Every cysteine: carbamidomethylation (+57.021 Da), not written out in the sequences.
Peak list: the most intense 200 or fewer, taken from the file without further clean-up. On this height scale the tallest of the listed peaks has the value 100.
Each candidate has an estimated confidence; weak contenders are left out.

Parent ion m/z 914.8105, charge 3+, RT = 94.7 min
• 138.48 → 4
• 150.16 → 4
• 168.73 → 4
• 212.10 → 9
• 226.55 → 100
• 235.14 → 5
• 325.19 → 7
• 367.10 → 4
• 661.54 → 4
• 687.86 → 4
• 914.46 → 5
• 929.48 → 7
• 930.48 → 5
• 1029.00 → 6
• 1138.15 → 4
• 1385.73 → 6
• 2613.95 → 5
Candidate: YVPNLVAQPFEVSKDYVQLVYDR
Confidence: low, 60%
Other candidates: none found
Measured neutral mass: 2741.410 Da
Peak assignments:
929.48: y15++
1385.73: y11+
1029.00: y17++
235.14: a2+

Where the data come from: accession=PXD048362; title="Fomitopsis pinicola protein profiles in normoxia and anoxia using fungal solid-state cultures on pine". In terms of species, the sample is from Fomitopsis pinicola. Protease: trypsin. These spectra were measured on Orbitrap Exploris 480.